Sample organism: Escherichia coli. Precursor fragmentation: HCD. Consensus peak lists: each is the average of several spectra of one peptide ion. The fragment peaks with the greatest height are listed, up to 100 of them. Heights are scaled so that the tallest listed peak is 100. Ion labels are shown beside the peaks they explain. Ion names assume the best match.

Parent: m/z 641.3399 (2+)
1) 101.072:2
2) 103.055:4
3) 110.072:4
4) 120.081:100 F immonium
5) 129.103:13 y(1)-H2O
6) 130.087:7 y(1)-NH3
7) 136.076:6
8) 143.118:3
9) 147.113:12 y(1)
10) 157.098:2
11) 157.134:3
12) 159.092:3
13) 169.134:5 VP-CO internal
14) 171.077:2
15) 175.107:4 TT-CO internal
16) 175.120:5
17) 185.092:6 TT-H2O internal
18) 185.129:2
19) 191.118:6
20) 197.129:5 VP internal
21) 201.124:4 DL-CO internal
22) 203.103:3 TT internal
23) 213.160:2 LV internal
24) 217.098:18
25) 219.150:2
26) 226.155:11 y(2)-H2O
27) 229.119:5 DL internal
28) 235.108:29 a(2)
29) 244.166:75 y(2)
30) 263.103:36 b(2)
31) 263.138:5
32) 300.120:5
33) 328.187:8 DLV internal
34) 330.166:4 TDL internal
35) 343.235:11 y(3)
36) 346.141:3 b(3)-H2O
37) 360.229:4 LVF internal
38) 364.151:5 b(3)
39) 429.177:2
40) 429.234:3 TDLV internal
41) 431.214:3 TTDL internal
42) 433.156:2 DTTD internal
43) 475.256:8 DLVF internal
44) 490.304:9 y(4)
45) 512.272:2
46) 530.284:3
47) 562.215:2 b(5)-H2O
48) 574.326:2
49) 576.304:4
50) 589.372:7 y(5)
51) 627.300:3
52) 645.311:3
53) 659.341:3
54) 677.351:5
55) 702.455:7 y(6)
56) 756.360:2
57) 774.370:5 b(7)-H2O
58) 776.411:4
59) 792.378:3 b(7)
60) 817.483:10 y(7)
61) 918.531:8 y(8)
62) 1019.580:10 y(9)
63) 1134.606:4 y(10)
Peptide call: FDTTDLVFVPK
Certainty: 99%
Mods: none
Molecular formula: C61H92N12O18
Share of listed intensity explained: 80%
Protein match: Type I restriction enzyme EcoKI specificity subunit (hsdS, P05719)
Protein positions: 54-64